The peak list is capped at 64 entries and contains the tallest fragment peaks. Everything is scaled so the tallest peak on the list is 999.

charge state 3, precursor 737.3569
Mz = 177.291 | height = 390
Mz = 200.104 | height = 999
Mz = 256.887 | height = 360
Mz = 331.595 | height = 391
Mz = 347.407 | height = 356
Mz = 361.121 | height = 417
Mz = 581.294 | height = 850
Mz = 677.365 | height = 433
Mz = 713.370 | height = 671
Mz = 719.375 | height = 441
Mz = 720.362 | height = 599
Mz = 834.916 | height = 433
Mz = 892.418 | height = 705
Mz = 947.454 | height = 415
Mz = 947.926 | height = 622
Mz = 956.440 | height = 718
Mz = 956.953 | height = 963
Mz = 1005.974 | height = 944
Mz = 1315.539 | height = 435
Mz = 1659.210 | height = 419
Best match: AQVQDNESLSHLNREQEGR 90%
Elemental formula: C88H144N32O35 | Theoretical neutral mass: 2209.0472 Da | Bonds covered: 5 of 18 | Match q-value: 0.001 | From protein: Golgin subfamily A member 2 (Golga2, Q921M4) | Protein's organism: Mus musculus | Observed mass: 2209.049 Da
Labelled peaks:
m/z 200.10: b2
m/z 713.37: y12(2+)
m/z 834.92: y14(2+)
m/z 892.42: y15(2+)
m/z 947.45: y16-H2O(2+)
m/z 947.93: y16-NH3(2+)
m/z 956.44: y16(2+)
m/z 1005.97: y17(2+)

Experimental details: Sampled organism(s): Mus musculus. Digestion enzyme: trypsin. These are HCD spectra acquired on Orbitrap Exploris 480.